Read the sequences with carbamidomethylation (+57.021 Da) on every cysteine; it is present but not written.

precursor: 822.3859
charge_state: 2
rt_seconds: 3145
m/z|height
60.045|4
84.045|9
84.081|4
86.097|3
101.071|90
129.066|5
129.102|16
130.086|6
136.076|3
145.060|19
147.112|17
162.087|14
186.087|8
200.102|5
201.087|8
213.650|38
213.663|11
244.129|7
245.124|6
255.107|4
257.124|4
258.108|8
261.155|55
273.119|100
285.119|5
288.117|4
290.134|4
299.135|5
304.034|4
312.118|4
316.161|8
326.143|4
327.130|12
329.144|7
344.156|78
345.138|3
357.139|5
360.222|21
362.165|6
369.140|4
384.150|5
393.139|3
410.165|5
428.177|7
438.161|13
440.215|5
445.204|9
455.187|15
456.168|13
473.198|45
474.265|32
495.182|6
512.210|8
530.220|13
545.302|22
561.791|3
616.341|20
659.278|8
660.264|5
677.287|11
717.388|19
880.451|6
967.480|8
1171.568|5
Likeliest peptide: SGQAEGFSYTAANVNK (99%)
Elemental formula: C70H106N20O26; Matched intensity: 82%; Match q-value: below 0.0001; Protein: Cytochrome c (CNAG_00716, J9VHI6)
Fragment matches: 147.112 y1 | 261.155 y2 | 360.222 y3 | 474.265 y4 | 545.302 y5 | 616.341 y6 | 717.388 y7 | 880.451 y8 | 967.480 y9 | 1171.568 y11 | 145.060 b2 | 273.119 b3 | 344.156 b4 | 473.198 b5 | 530.220 b6 | 677.287 b7 | 129.102 y1-H2O | 130.086 y1-NH3 | 244.129 y2-NH3 | 255.107 b3-H2O | 326.143 b4-H2O | 327.130 b4-NH3 | 455.187 b5-H2O | 456.168 b5-NH3 | 512.210 b6-H2O | 659.278 b7-H2O | 660.264 b7-NH3 | 60.045 a1 | 245.124 a3 | 316.161 a4 | 445.204 a5 | 186.087 GQ internal | 200.102 QA internal | 201.087 AE internal | 257.124 GQA internal | 258.108 AEG internal | 329.144 QAE internal | 84.045 imm(E-H2O) | 84.081 imm(K-NH3) | 101.071 imm(Q) | 136.076 imm(Y)

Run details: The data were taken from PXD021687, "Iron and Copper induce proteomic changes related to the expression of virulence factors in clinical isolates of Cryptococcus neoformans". The sample derives from Cryptococcus neoformans VNI. Recorded for this sample: strain: clinical isolate 2807 (VNI); material: cytoplasmic protein extract of yeast cells; medium: minimal medium. Protein digestion was performed with trypsin. Instrument | Q Exactive HF.